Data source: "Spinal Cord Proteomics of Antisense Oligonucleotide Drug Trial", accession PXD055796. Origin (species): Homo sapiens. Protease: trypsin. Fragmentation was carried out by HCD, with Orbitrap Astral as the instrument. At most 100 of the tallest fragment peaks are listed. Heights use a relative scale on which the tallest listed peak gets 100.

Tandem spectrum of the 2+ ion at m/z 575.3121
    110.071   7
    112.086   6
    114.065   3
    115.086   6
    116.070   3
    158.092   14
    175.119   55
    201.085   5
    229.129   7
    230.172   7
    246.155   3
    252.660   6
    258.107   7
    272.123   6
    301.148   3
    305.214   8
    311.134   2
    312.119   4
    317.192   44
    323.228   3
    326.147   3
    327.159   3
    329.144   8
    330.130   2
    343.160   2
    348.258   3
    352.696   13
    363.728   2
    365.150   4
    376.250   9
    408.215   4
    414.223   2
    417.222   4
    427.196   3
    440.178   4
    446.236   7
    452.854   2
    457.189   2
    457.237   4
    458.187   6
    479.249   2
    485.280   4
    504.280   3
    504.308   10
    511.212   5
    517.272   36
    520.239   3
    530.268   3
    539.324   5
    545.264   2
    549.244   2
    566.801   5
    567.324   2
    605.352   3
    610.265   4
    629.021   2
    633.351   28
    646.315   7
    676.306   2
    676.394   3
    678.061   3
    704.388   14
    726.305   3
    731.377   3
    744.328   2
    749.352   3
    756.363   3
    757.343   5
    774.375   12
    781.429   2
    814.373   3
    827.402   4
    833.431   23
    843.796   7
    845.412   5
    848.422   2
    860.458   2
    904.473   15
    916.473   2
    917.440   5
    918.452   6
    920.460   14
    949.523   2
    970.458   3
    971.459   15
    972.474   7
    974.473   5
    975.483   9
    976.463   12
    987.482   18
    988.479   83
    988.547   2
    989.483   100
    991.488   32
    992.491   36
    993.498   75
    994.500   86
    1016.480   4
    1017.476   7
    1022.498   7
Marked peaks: 175.119 = y1, 246.155 = y2, 317.192 = y3, 446.236 = y4, 774.375 = y7, 376.250 = b1, 704.388 = b4, 833.431 = b5, 904.473 = b6, 158.092 = y1-NH3, 229.129 = y2-NH3, 756.363 = y7-H2O, 757.343 = y7-NH3, 348.258 = a1, 676.394 = a4, 566.801 = prec-NH3++, 272.123 = EAA internal, 311.134 = AEQ-H2O internal, 329.144 = AEQ internal, 458.187 = AEQE internal, 112.086 = Imm-R-NH3, 305.214 = intact tag
Proposed peptide: (tmtpro)-AAEQEAAR
Reliability: good, 95%
Modifications: a TMTpro tag on the N-terminus
Monoisotopic mass: 1148.6110 Da
Intensity explained: 24%
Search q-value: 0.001
Protein match: N-acetylaspartate synthetase (NAT8L, Q8N9F0)
Residues: 85-92
Protein's organism: Homo sapiens
Measured neutral mass: 1148.610 Da
Residues whose order the peaks leave open: A2-Q4